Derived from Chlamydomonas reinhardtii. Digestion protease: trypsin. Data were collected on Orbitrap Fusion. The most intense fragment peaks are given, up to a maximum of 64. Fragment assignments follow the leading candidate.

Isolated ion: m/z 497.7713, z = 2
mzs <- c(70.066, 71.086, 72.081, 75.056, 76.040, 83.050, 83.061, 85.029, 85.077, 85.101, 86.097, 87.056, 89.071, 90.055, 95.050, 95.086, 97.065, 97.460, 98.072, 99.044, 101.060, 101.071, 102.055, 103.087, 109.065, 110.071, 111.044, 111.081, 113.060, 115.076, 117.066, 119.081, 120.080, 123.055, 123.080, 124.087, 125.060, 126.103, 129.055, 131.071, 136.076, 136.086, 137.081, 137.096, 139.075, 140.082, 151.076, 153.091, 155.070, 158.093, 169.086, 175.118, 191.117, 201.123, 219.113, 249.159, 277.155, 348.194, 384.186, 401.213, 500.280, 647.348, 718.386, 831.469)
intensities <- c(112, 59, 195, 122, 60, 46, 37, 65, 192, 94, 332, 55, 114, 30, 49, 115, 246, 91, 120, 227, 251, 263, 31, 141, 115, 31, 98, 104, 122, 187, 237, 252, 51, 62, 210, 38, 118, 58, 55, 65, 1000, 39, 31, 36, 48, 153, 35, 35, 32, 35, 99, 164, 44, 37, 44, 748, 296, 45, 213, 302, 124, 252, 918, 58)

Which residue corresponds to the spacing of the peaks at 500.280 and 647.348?
Peak-to-peak difference 147.068; matches phenylalanine (F), residue mass 147.068.

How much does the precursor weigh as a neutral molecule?
993.528 Da, found by subtracting 1.00728 from the m/z and multiplying the difference by 2.

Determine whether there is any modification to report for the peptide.
None.

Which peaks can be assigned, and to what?
70.066 (imm P), 72.081 (imm V), 86.097 (imm L/I), 102.055 (imm E), 120.080 (imm F), 136.076 (imm Y), 137.081 (imm Y isotope), 158.093 (y1-NH3), 175.118 (y1), 191.117 (internal AF-CO), 219.113 (internal AF), 249.159 (a2), 277.155 (b2), 348.194 (b3), 384.186 (y3-NH3), 401.213 (y3), 500.280 (y4), 647.348 (y5), 718.386 (y6), 831.469 (y7)

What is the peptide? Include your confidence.
YLAFVPER
Probability correct: 99%